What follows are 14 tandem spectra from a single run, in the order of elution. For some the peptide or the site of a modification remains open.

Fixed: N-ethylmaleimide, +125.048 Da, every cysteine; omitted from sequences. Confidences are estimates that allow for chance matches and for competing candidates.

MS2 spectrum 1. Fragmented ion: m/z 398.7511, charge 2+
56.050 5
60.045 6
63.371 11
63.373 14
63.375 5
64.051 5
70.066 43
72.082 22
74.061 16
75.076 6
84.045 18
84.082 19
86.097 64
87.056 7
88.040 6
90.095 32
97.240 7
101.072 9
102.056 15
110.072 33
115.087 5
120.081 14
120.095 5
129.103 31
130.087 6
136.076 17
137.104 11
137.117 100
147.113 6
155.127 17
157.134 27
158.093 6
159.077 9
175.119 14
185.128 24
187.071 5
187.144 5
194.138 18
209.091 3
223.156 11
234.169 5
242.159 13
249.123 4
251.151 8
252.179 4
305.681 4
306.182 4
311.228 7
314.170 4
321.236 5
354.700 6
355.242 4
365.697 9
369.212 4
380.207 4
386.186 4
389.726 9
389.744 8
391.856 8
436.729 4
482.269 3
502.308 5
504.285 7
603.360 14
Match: GK[Label:13C(6)15N(2)]TFISK[Label:13C(6)15N(2)] (0.70); other (0.30)
Neutral mass: 795.488 Da
Labelled peaks:
* 155.127 = y1
* 242.159 = y2
* 355.242 = y3
* 502.308 = y4
* 603.360 = y5
* 194.138 = b2
* 137.117 = y1-H2O
* 389.744 = parent-H2O++
* 60.045 = S immonium
* 74.061 = T immonium
* 86.097 = L/I immonium
* 120.081 = F immonium

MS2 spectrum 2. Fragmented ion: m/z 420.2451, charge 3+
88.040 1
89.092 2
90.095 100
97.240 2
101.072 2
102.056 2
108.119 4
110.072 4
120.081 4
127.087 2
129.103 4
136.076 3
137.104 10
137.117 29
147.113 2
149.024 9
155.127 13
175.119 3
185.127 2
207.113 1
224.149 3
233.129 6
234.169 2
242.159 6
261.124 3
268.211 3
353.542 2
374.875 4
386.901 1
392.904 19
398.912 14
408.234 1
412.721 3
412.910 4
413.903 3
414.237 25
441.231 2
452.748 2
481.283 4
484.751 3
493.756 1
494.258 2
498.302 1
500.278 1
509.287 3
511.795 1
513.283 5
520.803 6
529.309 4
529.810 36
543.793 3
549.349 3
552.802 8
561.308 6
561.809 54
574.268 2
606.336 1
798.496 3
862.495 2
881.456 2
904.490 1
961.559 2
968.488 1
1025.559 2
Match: K[Label:13C(6)15N(2)]PYM[Oxidation]R[Label:13C(6)15N(4)]PPLSK[Label:13C(6)15N(2)] (0.99)
Calculated monoisotopic mass: 1257.7114 Da
Precursor error: +1.7 ppm
Neutral mass: 1257.713 Da
Labelled peaks:
* 155.127 = y1
* 242.159 = y2
* 549.349 = y5
* 862.495 = y7
* 1025.559 = y8
* 513.283 = y8++
* 561.809 = y9++
* 374.875 = y9+++
* 234.169 = b2
* 904.490 = b7
* 452.748 = b7++
* 509.287 = b8++
* 552.802 = b9++
* 137.117 = y1-H2O
* 224.149 = y2-H2O
* 798.496 = y7-CH4SO
* 961.559 = y8-CH4SO
* 481.283 = y8-CH4SO++
* 529.810 = y9-CH4SO++
* 500.278 = b8-H2O++
* 543.793 = b9-H2O++
* 398.912 = parent-CH4SO+++
* 414.237 = parent-H2O+++
* 574.268 = internal PYM[Oxidation]R[Label:13C(6)15N(4)]
* 136.076 = Y immonium

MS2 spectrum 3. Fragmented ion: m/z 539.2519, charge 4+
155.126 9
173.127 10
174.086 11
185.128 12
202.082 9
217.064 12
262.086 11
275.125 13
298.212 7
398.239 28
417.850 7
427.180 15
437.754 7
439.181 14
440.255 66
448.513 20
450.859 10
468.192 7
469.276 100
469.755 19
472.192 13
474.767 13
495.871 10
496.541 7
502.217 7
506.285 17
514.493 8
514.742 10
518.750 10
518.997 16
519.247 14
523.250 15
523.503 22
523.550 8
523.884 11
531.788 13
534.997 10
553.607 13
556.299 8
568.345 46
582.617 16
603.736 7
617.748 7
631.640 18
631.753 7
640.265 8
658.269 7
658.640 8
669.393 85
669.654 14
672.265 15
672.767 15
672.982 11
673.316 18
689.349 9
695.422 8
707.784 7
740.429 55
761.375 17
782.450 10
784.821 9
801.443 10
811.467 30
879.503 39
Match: M[Oxidation]NFSHGSHEYHAATVANVR[Label:13C(6)15N(4)] (0.99)
Calculated monoisotopic mass: 2152.9736 Da
Precursor error: +2.3 ppm
Source protein: Pyruvate kinase (Pyk, O62619)
Protein's organism: Drosophila melanogaster
Neutral mass: 2152.978 Da
Labelled peaks:
* 185.128 = y1
* 398.239 = y3
* 469.276 = y4
* 568.345 = y5
* 669.393 = y6
* 740.429 = y7
* 811.467 = y8
* 474.767 = y9++
* 556.299 = y10++
* 689.349 = y12++
* 761.375 = y14++
* 553.607 = y15+++
* 582.617 = y16+++
* 631.640 = y17+++
* 669.654 = y18+++
* 262.086 = b2
* 603.736 = b10++
* 672.265 = b11++
* 448.513 = b11+++
* 707.784 = b12++
* 472.192 = b12+++
* 495.871 = b13+++
* 784.821 = b14-H2O++
* 523.250 = parent-CH4SO++++
* 534.997 = parent-NH3++++
* 523.503 = parent-CH4SO++++ M+1
* 672.767 = b11++ M+1

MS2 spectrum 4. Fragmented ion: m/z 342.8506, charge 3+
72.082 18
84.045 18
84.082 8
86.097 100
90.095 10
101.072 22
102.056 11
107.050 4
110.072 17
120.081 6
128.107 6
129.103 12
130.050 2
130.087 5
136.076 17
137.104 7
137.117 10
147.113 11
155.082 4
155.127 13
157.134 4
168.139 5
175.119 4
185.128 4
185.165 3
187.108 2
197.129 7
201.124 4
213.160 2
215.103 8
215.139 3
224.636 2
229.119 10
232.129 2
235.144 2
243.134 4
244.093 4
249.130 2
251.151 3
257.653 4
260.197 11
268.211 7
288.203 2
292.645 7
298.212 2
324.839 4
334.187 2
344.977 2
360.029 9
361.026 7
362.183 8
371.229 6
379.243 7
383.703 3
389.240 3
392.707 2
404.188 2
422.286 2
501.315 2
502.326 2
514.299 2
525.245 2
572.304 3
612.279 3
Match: ELHYSELK[Label:13C(6)15N(2)] (0.30); other (0.70)
Neutral mass: 1025.530 Da
Labelled peaks:
* 155.127 = y1
* 268.211 = y2
* 392.707 = y6++
* 243.134 = b2
* 137.117 = y1-H2O
* 379.243 = y3-H2O
* 383.703 = y6-H2O++
* 362.183 = b3-H2O
* 525.245 = b4-H2O
* 612.279 = b5-H2O
* 102.056 = a1
* 215.139 = a2
* 251.151 = internal LH
* 84.045 = E-H2O immonium
* 86.097 = L/I immonium
* 110.072 = H immonium
* 136.076 = Y immonium

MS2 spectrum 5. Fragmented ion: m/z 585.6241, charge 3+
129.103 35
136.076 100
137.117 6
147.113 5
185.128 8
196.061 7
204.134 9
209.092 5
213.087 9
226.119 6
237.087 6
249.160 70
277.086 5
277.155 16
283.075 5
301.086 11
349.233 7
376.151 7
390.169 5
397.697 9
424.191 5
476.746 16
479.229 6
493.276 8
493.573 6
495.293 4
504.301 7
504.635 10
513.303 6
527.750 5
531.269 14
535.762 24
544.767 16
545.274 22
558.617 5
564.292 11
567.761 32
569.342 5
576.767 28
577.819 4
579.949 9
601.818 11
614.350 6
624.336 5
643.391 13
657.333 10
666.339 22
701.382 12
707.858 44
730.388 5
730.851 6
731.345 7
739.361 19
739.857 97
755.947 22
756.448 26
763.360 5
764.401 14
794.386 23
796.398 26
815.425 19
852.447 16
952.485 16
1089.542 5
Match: YLM[Oxidation]ELHHNSTSQLR[Label:13C(6)15N(4)] (0.99)
Calculated monoisotopic mass: 1753.8445 Da
Precursor error: +3.4 ppm
Source protein: Splicing factor 3A subunit 3 (noi, O46106)
Protein's organism: Drosophila melanogaster
Neutral mass: 1753.850 Da
Labelled peaks:
* 185.128 = y1
* 513.303 = y4
* 614.350 = y5
* 701.382 = y6
* 815.425 = y7
* 952.485 = y8
* 476.746 = y8++
* 1089.542 = y9
* 545.274 = y9++
* 601.818 = y10++
* 666.339 = y11++
* 739.857 = y12++
* 493.573 = y12+++
* 796.398 = y13++
* 531.269 = y13+++
* 277.155 = b2
* 424.191 = b3
* 495.293 = y4-H2O
* 657.333 = y11-H2O++
* 707.858 = y12-CH4SO++
* 730.851 = y12-H2O++
* 731.345 = y12-NH3++
* 764.401 = y13-CH4SO++
* 249.160 = a2
* 564.292 = parent-CH4SO+++
* 579.949 = parent-NH3+++
* 277.086 = internal M[Oxidation]E
* 390.169 = internal LM[Oxidation]E
* 136.076 = Y immonium

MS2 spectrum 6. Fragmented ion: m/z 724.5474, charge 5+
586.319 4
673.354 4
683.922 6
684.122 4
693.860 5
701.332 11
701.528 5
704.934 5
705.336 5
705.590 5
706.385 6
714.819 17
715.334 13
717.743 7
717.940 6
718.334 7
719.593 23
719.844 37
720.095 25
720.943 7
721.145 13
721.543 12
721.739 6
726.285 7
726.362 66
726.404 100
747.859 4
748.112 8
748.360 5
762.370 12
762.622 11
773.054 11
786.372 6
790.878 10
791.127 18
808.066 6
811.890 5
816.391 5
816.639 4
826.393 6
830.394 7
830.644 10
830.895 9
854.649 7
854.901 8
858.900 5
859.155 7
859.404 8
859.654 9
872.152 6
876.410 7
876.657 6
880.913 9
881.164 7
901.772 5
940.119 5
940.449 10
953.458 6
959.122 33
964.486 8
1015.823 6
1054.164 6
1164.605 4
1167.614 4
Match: VSNGTN[Deamidated]GIGNGSHPQQHSSTVQHQTVTDYARPNK via the M+1 peak (0.20); VSN[Deamidated]GTNGIGNGSHPQQHSSTVQHQTVTDYARPNK via the M+1 peak (0.15); VSNGTNGIGN[Deamidated]GSHPQQHSSTVQHQTVTDYARPNK via the M+1 peak (0.15); other (0.50)
Neutral mass: 3617.701 Da (M+1 peak)
Labelled peaks (top candidate):
* 964.486 = y8
* 1164.605 = y10
* 808.066 = y21+++
* 901.772 = y24+++
* 720.943 = parent-NH3^5
* 721.145 = parent-NH3^5 M+1

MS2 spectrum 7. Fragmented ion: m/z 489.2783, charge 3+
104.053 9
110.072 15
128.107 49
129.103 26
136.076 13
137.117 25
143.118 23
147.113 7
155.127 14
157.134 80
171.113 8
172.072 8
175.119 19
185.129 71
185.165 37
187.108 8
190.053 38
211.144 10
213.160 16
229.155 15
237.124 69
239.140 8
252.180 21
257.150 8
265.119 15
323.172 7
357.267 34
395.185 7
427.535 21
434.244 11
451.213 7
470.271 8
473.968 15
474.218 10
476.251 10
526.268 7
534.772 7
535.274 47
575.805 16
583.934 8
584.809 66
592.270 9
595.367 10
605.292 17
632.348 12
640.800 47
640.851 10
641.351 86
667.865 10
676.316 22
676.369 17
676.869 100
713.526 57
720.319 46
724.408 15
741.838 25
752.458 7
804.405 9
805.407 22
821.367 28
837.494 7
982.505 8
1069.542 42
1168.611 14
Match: IAIVSDDK[Label:13C(6)15N(2)]CK[Label:13C(6)15N(2)]PK[Label:13C(6)15N(2)] (0.99)
Calculated monoisotopic mass: 1464.8072 Da
Precursor error: +4.0 ppm
Source protein: Protein Pixie (pix, Q9VSS1)
Protein's organism: Drosophila melanogaster
Neutral mass: 1464.813 Da
Labelled peaks:
* 155.127 = y1
* 252.180 = y2
* 752.458 = y5
* 434.244 = y6++
* 982.505 = y7
* 1069.542 = y8
* 535.274 = y8++
* 1168.611 = y9
* 584.809 = y9++
* 641.351 = y10++
* 676.869 = y11++
* 185.129 = b2
* 137.117 = y1-H2O
* 526.268 = y8-H2O++
* 575.805 = y9-H2O++
* 632.348 = y10-H2O++
* 667.865 = y11-H2O++
* 157.134 = a2
* 185.165 = internal IV-CO
* 187.108 = internal VS
* 213.160 = internal IV

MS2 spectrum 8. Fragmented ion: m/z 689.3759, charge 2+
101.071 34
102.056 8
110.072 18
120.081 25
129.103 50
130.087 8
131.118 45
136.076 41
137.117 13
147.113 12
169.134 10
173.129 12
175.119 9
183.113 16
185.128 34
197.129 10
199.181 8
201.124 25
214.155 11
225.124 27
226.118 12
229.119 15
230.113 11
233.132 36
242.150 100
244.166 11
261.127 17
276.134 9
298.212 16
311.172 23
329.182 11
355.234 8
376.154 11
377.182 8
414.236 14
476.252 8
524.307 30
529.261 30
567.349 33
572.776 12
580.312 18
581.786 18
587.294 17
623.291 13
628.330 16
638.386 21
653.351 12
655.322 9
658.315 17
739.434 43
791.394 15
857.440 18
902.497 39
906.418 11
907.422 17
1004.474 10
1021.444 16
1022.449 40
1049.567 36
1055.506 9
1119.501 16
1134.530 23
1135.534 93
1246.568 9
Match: VTQFYTAPTAIR[Label:13C(6)15N(4)] (0.99)
Calculated monoisotopic mass: 1376.7328 Da
Precursor error: +3.2 ppm
Source protein: Acetyl-coenzyme A synthetase (AcCoAS, Q9VP61)
Protein's organism: Drosophila melanogaster
Neutral mass: 1376.737 Da
Labelled peaks:
* 185.128 = y1
* 298.212 = y2
* 567.349 = y5
* 638.386 = y6
* 739.434 = y7
* 902.497 = y8
* 1049.567 = y9
* 201.124 = b2
* 329.182 = b3
* 476.252 = b4
* 580.312 = y10-H2O++
* 183.113 = b2-H2O
* 311.172 = b3-H2O
* 173.129 = a2
* 377.182 = internal TQF
* 101.071 = Q immonium
* 120.081 = F immonium
* 136.076 = Y immonium

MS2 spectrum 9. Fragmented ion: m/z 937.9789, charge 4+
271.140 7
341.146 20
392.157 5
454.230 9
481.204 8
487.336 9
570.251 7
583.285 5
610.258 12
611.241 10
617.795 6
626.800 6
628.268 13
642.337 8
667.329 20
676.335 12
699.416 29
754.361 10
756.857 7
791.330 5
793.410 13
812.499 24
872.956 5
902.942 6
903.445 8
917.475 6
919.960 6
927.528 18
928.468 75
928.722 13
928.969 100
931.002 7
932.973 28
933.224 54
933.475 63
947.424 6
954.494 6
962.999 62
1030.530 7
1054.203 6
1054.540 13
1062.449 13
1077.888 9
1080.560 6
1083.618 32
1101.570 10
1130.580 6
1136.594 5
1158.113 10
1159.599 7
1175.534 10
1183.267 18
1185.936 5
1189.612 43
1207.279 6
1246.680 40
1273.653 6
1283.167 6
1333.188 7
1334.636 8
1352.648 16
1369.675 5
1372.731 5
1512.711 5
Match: QAASSAAATSVHTSVPDQLPAGNNVVHTTTAQLM[Oxidation]QVK via the M+2 peak (0.90)
Calculated monoisotopic mass: 3745.8694 Da
Source protein: LD02709p (Map60, Q7K180)
Protein's organism: Drosophila melanogaster
Neutral mass: 3747.886 Da (M+2 peak)
Labelled peaks:
* 1136.594 = y10
* 1273.653 = y11
* 1372.731 = y12
* 962.999 = y18++
* 642.337 = y18+++
* 1189.612 = y22++
* 1333.188 = y25++
* 1030.530 = y29+++
* 1054.203 = y30+++
* 1077.888 = y31+++
* 1101.570 = y32+++
* 1130.580 = y33+++
* 1159.599 = y34+++
* 1183.267 = y35+++
* 271.140 = b3
* 1369.675 = b15
* 917.475 = y8-NH3
* 931.002 = y18-CH4SO++
* 954.494 = y18-NH3++
* 341.146 = b4-NH3
* 570.251 = b7-NH3
* 583.285 = b13-H2O++
* 626.800 = b14-H2O++
* 1352.648 = b15-NH3
* 676.335 = b15-H2O++
* 902.942 = b19-H2O++
* 903.445 = b19-NH3++
* 932.973 = parent-H2O++++
* 933.224 = parent-NH3++++
* 454.230 = internal PDQL
* 933.475 = parent-NH3++++ M+1
* 1054.540 = y30+++ M+1

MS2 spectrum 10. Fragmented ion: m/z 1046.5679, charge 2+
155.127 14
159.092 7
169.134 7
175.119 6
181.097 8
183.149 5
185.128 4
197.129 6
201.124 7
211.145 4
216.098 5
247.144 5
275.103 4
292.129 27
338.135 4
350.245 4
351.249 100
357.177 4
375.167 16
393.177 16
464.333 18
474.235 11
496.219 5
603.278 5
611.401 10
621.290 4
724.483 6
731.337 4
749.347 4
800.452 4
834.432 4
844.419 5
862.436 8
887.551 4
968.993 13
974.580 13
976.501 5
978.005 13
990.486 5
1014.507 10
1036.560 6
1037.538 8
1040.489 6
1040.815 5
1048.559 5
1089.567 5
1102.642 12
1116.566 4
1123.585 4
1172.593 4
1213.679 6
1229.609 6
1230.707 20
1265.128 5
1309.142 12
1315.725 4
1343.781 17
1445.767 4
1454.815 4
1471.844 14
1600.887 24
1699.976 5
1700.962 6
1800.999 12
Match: YQTVEQLQQSYLFIPVK[Label:13C(6)15N(2)] (0.99)
Calculated monoisotopic mass: 2091.1132 Da
Precursor error: +3.8 ppm
Source protein: ATP-dependent RNA helicase DDX47 (pths, Q9VIF6)
Protein's organism: Drosophila melanogaster
Neutral mass: 2091.121 Da
Labelled peaks:
* 155.127 = y1
* 351.249 = y3
* 464.333 = y4
* 611.401 = y5
* 724.483 = y6
* 887.551 = y7
* 974.580 = y8
* 1102.642 = y9
* 1230.707 = y10
* 1343.781 = y11
* 1471.844 = y12
* 1600.887 = y13
* 1800.999 = y15
* 292.129 = b2
* 393.177 = b3
* 621.290 = b5
* 749.347 = b6
* 862.436 = b7
* 990.486 = b8
* 1213.679 = y10-NH3
* 1454.815 = y12-NH3
* 275.103 = b2-NH3
* 375.167 = b3-H2O
* 474.235 = b4-H2O
* 603.278 = b5-H2O
* 731.337 = b6-H2O
* 844.419 = b7-H2O
* 834.432 = a7
* 169.134 = internal PV-CO
* 183.149 = internal IP-CO
* 197.129 = internal PV
* 201.124 = internal TV
* 211.145 = internal IP
* 216.098 = internal QS
* 357.177 = internal VEQ

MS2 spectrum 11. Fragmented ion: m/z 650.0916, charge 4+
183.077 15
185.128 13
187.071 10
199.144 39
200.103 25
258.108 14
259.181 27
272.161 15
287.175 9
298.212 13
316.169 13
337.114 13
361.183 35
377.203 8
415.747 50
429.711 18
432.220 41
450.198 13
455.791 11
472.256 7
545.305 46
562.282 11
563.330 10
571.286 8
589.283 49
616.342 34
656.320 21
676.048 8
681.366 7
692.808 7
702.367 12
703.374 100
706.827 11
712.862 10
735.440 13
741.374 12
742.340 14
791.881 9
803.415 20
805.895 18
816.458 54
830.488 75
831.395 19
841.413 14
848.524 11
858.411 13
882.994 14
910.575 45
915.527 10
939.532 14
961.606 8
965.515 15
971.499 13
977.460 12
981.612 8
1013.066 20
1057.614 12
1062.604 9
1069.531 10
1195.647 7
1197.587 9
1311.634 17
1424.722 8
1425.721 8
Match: VVVVEDHYQQGGLGEAVLSALAGER via the M+1 peak (0.99)
Calculated monoisotopic mass: 2595.3293 Da
Source protein: transketolase (Tkt, Q9VHN7)
Protein's organism: Drosophila melanogaster
Neutral mass: 2596.337 Da (M+1 peak)
Labelled peaks:
* 361.183 = y3
* 432.220 = y4
* 545.305 = y5
* 616.342 = y6
* 703.374 = y7
* 816.458 = y8
* 915.527 = y9
* 199.144 = b2
* 298.212 = b3
* 1069.531 = b9
* 1197.587 = b10
* 1311.634 = b12
* 656.320 = b12++
* 1424.722 = b13
* 712.862 = b13++
* 741.374 = b14++
* 805.895 = b15++
* 841.413 = b16++
* 258.108 = internal GEA
* 272.161 = internal LSA
* 1425.721 = b13 M+1

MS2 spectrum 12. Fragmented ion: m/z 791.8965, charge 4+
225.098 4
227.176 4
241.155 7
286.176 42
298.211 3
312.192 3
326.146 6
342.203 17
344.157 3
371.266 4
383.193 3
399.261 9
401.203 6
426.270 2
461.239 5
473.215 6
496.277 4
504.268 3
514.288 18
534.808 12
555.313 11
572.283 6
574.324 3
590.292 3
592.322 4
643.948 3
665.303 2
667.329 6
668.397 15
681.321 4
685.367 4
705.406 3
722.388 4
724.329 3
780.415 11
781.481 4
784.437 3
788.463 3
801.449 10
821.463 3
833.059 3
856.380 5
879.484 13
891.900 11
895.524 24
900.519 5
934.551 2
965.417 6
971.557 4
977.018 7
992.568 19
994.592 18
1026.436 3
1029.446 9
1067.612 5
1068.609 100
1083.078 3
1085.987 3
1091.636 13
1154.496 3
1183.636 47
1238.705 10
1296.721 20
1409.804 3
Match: SHLDDISEEQK[Label:13C(6)15N(2)]EYEAM[Oxidation]QLVNLIEQLR[Label:13C(6)15N(4)] (0.99)
Calculated monoisotopic mass: 3163.5462 Da
Precursor error: +3.4 ppm
Source protein: Chaperone Ric-8 (ric8a, Q9W358)
Protein's organism: Drosophila melanogaster
Neutral mass: 3163.557 Da
Labelled peaks:
* 298.211 = y2
* 426.270 = y3
* 555.313 = y4
* 668.397 = y5
* 781.481 = y6
* 895.524 = y7
* 994.592 = y8
* 225.098 = b2
* 681.321 = b6
* 1026.436 = b9
* 1154.496 = b10
* 856.380 = b14++
* 891.900 = b15++
* 965.417 = b16++
* 643.948 = b16+++
* 1029.446 = b17++
* 1085.987 = b18++
* 724.329 = b18+++
* 833.059 = b21+++

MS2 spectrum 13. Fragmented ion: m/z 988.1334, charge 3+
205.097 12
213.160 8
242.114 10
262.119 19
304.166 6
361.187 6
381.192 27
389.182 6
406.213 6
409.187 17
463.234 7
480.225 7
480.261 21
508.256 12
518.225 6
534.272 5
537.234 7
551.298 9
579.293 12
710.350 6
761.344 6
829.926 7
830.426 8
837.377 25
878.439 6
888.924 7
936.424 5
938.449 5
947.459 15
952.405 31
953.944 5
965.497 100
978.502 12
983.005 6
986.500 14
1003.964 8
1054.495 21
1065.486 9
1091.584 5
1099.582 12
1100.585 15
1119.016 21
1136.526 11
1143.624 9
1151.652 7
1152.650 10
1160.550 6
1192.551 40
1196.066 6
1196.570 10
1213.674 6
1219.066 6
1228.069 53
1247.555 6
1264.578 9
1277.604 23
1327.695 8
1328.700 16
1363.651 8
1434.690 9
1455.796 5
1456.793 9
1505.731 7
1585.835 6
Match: GFGFVAFETTEAAEAAVQALN[Deamidated]GKDM[Oxidation]GEGK (0.99)
Calculated monoisotopic mass: 2961.3702 Da
Precursor error: +2.7 ppm
Source protein: Polyadenylate-binding protein (pAbp, P21187)
Protein's organism: Drosophila melanogaster
Neutral mass: 2961.378 Da
Labelled peaks:
* 537.234 = y5
* 837.377 = y8
* 952.405 = y9
* 1065.486 = y10
* 1136.526 = y11
* 1264.578 = y12
* 1363.651 = y13
* 1434.690 = y14
* 1505.731 = y15
* 888.924 = y18++
* 1003.964 = y20++
* 1054.495 = y21++
* 1119.016 = y22++
* 1192.551 = y23++
* 1228.069 = y24++
* 1277.604 = y25++
* 205.097 = b2
* 262.119 = b3
* 409.187 = b4
* 508.256 = b5
* 579.293 = b6
* 1247.555 = y12-NH3
* 1160.550 = y23-CH4SO++
* 1196.066 = y24-CH4SO++
* 1219.066 = y24-H2O++
* 938.449 = b9-H2O
* 381.192 = a4
* 480.261 = a5
* 551.298 = a6
* 304.166 = internal GFV
* 1196.570 = y24-CH4SO++ M+1

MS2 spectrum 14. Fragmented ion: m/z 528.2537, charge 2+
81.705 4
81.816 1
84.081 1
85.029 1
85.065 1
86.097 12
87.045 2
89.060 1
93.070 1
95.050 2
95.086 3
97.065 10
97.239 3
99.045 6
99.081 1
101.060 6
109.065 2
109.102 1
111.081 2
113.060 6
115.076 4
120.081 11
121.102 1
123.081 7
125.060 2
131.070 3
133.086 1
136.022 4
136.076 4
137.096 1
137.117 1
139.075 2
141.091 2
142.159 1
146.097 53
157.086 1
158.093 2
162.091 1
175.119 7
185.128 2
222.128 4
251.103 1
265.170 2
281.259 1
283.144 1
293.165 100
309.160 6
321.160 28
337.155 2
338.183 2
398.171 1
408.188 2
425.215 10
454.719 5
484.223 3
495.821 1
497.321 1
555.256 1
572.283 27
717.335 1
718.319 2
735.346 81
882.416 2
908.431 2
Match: [Delta:H(2)C(2)]-FFYFSYR (0.60); other (0.40)
Neutral mass: 1054.493 Da
Labelled peaks:
* 175.119 = y1
* 338.183 = y2
* 425.215 = y3
* 572.283 = y4
* 735.346 = y5
* 882.416 = y6
* 321.160 = b2
* 484.223 = b3
* 718.319 = b5
* 158.093 = y1-NH3
* 408.188 = y3-NH3
* 555.256 = y4-NH3
* 717.335 = y5-H2O
* 146.097 = a1
* 293.165 = a2
* 251.103 = internal SY
* 398.171 = internal YFS
* 120.081 = F immonium
* 136.076 = Y immonium

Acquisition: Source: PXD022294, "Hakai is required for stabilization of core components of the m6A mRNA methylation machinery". The sample was obtained from Drosophila melanogaster. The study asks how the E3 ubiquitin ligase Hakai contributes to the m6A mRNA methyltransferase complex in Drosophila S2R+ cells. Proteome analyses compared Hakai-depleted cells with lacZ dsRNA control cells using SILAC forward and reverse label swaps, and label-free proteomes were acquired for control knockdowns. Sample conditions: strain: S2R+; material: cells; silac mix: Hakai knockdown (heavy) vs lacZ control knockdown (light), forward. The protease here was trypsin. The instrument in this experiment was Q Exactive Plus; ions were fragmented by HCD.